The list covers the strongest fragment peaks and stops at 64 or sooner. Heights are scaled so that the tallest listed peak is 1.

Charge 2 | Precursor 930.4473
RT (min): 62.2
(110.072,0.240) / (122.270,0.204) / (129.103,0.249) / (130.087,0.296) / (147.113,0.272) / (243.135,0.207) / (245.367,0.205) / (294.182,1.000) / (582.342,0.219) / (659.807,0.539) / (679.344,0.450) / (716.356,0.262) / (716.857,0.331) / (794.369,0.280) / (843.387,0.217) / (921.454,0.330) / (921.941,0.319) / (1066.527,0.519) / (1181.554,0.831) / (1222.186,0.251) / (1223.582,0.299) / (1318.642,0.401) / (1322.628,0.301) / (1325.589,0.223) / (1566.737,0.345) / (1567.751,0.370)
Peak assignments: 110.072 [H immonium] | 129.103 [y1-H2O] | 130.087 [y1-NH3] | 147.113 [y1] | 243.135 [b2] | 294.182 [y2] | 659.807 [y11++] | 679.344 [b6] | 716.356 [y12++] | 716.857 [y12++ isotope] | 794.369 [b7] | 921.941 [precursor-NH3++] | 1066.527 [y9] | 1181.554 [y10] | 1223.582 [b11]
Suggested sequence: LEADLHN[Deamidated]MQGLVEDFK
Match confidence: 99%
Molecular formula: C81H126N20O28S
Theoretical neutral mass: 1858.8771 Da
Mass error: +1.6 ppm
Share of listed intensity explained: 67%
Backbone bonds with an ion: 8 of 15
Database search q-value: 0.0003
Observed mass: 1858.880 Da

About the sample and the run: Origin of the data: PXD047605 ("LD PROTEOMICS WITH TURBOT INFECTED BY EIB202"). Organism(s): Scophthalmus maximus. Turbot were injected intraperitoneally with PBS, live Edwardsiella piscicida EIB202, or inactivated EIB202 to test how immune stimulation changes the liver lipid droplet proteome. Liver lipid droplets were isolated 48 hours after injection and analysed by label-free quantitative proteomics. Recorded for this sample: material: liver lipid droplets; time: 48 hours post-injection; treatment: PBS injection (control). Proteins were proteolysed with trypsin. The mass spectrometer used was Q Exactive HF, with HCD as the fragmentation method.